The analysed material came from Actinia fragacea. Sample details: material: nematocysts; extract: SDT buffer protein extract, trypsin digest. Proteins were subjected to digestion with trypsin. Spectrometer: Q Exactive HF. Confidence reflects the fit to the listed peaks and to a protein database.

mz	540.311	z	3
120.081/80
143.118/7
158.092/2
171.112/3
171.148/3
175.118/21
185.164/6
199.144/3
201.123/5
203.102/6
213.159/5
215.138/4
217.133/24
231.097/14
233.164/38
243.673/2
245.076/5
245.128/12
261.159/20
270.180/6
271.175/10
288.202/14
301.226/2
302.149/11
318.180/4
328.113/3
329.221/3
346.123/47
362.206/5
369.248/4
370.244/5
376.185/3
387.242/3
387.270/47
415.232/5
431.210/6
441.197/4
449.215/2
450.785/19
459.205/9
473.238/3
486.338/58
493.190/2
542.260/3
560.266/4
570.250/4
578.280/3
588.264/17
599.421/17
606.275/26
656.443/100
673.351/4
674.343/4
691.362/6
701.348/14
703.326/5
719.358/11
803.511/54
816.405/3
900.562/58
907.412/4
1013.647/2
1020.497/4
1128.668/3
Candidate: FLTEDIPFGLVVIR (confident, 99%)
Mods: none | Formula: C78H123N17O20 | Precursor neutral mass: 1617.911 Da | Order not shown by the fragments: F1-L2
Labelled peaks: {"656.443": "y6+", "120.081": "Imm-F", "900.562": "y8+", "486.338": "y4+", "803.511": "y7+", "387.270": "y3+", "346.123": "TED internal", "233.164": "a2+", "606.275": "b5+", "217.133": "PF-CO internal", "175.118": "y1+", "261.159": "b2+", "450.785": "y8++", "599.421": "y5+", "588.264": "b5-H2O+", "701.348": "b6-H2O+", "288.202": "y2+", "231.097": "TE internal", "245.128": "PF internal", "302.149": "PFG internal", "719.358": "b6+", "271.175": "y2-NH3+", "459.205": "LTED internal", "143.118": "GL-CO internal", "691.362": "a6+", "203.102": "TE-CO internal", "185.164": "LV-CO internal", "270.180": "GLV internal", "362.206": "b3+", "213.159": "LV internal", "370.244": "y3-NH3+", "245.076": "ED internal", "415.232": "IPFG internal", "215.138": "LT internal", "369.248": "GLVV internal", "1020.497": "b9+", "318.180": "FGL internal", "171.148": "VV-CO internal", "171.112": "GL internal", "199.144": "VV internal", "473.238": "b4-H2O+", "1128.668": "y10+", "328.113": "TED-H2O internal", "816.405": "b7+", "578.280": "a5+", "243.673": "y4++", "1013.647": "y9+", "158.092": "y1-NH3+"}